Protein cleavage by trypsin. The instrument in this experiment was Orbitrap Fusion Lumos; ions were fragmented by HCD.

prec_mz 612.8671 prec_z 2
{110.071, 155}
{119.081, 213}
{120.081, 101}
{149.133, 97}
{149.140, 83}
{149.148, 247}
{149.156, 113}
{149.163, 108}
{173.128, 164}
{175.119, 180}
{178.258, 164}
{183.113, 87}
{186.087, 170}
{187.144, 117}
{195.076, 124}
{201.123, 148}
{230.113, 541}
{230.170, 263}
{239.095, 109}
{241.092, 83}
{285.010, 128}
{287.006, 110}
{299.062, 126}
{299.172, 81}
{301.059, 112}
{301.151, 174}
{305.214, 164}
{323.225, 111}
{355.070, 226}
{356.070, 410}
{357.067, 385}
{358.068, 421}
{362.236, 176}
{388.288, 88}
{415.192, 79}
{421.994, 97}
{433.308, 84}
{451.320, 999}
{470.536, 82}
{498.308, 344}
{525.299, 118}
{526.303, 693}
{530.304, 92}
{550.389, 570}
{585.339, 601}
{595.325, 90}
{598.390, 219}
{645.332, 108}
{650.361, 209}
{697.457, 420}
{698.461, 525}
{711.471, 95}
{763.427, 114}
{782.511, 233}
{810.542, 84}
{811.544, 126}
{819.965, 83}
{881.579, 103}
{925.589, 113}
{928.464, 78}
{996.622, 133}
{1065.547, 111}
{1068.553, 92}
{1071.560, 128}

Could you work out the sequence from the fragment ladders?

Since the precursor at m/z 612.8671 has charge 2+, its neutral mass is 1223.720 Da.

y series, C-terminal end first, starting from the mass of water plus a proton (19.018):
y1 451.320: +432.302 = K(+304.21)
y2 550.389: +99.069 = V
y3 697.457: +147.068 = F
y4 810.542: +113.085 = L/I
Going from the last y ion to the whole peptide (MH+): 414.18 = an unassigned stretch

In the b series, reading runs from the N-terminus and begins at a proton (1.007):
b2 230.113: +229.106 = possibly Q + T (order not shown)
b3 301.151: +71.038 = A
b4 415.192: +114.041 = N

Putting the steps together: {229.106}ANLFVK[+304.2071]. This is not a full sequence. Each L may be isoleucine.

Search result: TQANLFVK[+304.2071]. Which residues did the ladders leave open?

- TQ: calculated 229.106, observed 229.106
Peptide mass: 1223.720 Da (calculated).

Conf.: 0.99
Peak annotations:
ion	m/z
imm F	120.08
b2	230.11
ANL internal	299.17
b3	301.15
whole tag	305.21
b4	415.19
y1-H2O	433.31
y1	451.32
y2	550.39
y3	697.46
y4	810.54